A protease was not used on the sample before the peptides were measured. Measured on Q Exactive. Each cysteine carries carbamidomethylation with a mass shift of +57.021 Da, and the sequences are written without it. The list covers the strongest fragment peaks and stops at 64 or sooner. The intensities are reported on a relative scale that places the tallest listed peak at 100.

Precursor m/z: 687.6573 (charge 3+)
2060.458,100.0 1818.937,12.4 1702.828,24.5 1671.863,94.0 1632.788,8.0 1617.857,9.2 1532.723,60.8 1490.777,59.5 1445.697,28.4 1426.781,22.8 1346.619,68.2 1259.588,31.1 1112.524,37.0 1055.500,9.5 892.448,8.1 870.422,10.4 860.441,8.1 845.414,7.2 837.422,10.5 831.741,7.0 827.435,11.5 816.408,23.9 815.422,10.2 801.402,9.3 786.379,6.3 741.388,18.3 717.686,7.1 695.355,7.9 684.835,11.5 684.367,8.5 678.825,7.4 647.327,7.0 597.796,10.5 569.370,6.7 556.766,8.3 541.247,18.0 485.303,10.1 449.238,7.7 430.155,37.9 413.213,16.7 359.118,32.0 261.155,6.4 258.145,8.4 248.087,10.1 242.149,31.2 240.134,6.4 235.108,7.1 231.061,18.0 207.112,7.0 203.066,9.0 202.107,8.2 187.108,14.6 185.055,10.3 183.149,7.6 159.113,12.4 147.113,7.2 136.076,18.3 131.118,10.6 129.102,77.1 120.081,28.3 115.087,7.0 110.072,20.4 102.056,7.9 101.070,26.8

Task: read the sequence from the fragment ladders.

The 3+ precursor at m/z 687.6573 corresponds to a neutral mass of 2059.950 Da.

y ions in order from the C-terminus, measured from water plus a proton (19.018):
y1 147.113: +128.095 = K
y3 413.213: +266.100 = possibly E + H (order not shown)
y 684.367: +271.154 = a gap, left open
y 741.388: +57.021 = G
y 870.422: +129.034 = E
y 1055.500: +185.078 = possibly A + N, or G + Q (order not shown)
y 1112.524: +57.024 = G
y 1259.588: +147.064 = F
y 1346.619: +87.031 = S
y 1445.697: +99.078 = V
y 1532.723: +87.026 = S
y 1702.828: +170.105 = possibly A + V, or G + L/I (order not shown)
From the final y ion to the full peptide (MH+): 358.13 = a gap, left open

We read the b series from the N-terminus, starting from a proton (1.007):
b2 231.061: +230.054 = a mass that would fit D + D
b3 359.118: +128.057 = Q
b4 430.155: +71.037 = A

Across the two ladders, b 430.155 to the complement of y 1532.723: 99.09 = V

Putting the steps together: [230.054]QAVSVSFG[185.078]EG[271.154][266.100]K. This is not a full sequence.

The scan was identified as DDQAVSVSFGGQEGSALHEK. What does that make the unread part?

DD weighs 230.054, for the gap of 230.054.
GQ weighs 185.080, for the gap of 185.078.
SAL weighs 271.153, for the gap of 271.154.
HE weighs 266.102, for the gap of 266.100.
The whole peptide comes to 2059.945 Da, against 2059.950 measured.

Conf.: confident, 99%
Annotation:
  101.07 Imm-Q
  102.06 Imm-E
  110.07 Imm-H
  120.08 Imm-F
  129.10 y(1)-H2O
  147.11 y(1)
  159.11 internal VS-CO
  187.11 internal VS
  203.07 a(2)
  207.11 y(3)^2
  231.06 b(2)
  235.11 internal SF
  258.15 y(2)-H2O
  359.12 b(3)
  413.21 y(3)
  430.16 b(4)
  556.77 y(11)^2
  684.37 y(6)
  741.39 y(7)
  816.41 y(16)^2
  870.42 y(8)
  1055.50 y(10)
  1112.52 y(11)
  1259.59 y(12)
  1346.62 y(13)
  1445.70 y(14)
  1532.72 y(15)
  1702.83 y(17)